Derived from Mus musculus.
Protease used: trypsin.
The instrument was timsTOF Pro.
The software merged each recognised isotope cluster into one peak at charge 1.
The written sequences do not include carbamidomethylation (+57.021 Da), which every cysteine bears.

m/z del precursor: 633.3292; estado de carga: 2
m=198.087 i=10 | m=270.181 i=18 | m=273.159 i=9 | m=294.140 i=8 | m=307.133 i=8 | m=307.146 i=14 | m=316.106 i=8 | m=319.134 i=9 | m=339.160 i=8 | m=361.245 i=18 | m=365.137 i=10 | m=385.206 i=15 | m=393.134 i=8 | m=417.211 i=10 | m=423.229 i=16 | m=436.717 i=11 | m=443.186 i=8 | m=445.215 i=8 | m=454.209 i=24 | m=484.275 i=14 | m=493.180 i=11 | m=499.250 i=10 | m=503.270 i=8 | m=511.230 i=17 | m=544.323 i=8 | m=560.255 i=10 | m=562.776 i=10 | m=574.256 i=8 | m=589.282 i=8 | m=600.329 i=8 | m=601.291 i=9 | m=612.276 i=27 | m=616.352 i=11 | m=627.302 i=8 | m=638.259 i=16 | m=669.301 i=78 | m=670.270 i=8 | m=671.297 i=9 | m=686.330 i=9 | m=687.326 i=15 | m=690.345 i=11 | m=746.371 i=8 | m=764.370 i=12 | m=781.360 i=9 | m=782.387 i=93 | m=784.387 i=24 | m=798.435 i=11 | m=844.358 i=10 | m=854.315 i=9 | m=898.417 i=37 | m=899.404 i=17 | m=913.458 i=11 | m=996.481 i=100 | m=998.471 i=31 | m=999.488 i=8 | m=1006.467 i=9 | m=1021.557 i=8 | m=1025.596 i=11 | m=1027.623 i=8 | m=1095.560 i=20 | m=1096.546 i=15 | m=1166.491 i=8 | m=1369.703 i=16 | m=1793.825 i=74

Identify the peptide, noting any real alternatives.
AVVVDLGTGFCK (0.98)

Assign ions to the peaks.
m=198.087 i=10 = unassigned | m=270.181 i=18 = b3 | m=273.159 i=9 = unassigned | m=294.140 i=8 = unassigned | m=307.133 i=8 = unassigned | m=307.146 i=14 = y2 | m=316.106 i=8 = unassigned | m=319.134 i=9 = unassigned | m=339.160 i=8 = unassigned | m=361.245 i=18 = unassigned | m=365.137 i=10 = unassigned | m=385.206 i=15 = int(VDLG) | m=393.134 i=8 = unassigned | m=417.211 i=10 = unassigned | m=423.229 i=16 = unassigned | m=436.717 i=11 = unassigned | m=443.186 i=8 = unassigned | m=445.215 i=8 = unassigned | m=454.209 i=24 = y3 | m=484.275 i=14 = b5 | m=493.180 i=11 = unassigned | m=499.250 i=10 = unassigned | m=503.270 i=8 = unassigned | m=511.230 i=17 = y4 | m=544.323 i=8 = unassigned | m=560.255 i=10 = unassigned | m=562.776 i=10 = unassigned | m=574.256 i=8 = unassigned | m=589.282 i=8 = unassigned | m=600.329 i=8 = unassigned | m=601.291 i=9 = unassigned | m=612.276 i=27 = y5 | m=616.352 i=11 = unassigned | m=627.302 i=8 = unassigned | m=638.259 i=16 = unassigned | m=669.301 i=78 = y6 | m=670.270 i=8 = unassigned | m=671.297 i=9 = unassigned | m=686.330 i=9 = unassigned | m=687.326 i=15 = unassigned | m=690.345 i=11 = unassigned | m=746.371 i=8 = unassigned | m=764.370 i=12 = y7-18 | m=781.360 i=9 = unassigned | m=782.387 i=93 = y7 | m=784.387 i=24 = unassigned | m=798.435 i=11 = unassigned | m=844.358 i=10 = unassigned | m=854.315 i=9 = unassigned | m=898.417 i=37 = unassigned | m=899.404 i=17 = unassigned | m=913.458 i=11 = unassigned | m=996.481 i=100 = y9 | m=998.471 i=31 = unassigned | m=999.488 i=8 = unassigned | m=1006.467 i=9 = unassigned | m=1021.557 i=8 = unassigned | m=1025.596 i=11 = unassigned | m=1027.623 i=8 = unassigned | m=1095.560 i=20 = y10 | m=1096.546 i=15 = unassigned | m=1166.491 i=8 = unassigned | m=1369.703 i=16 = unassigned | m=1793.825 i=74 = unassigned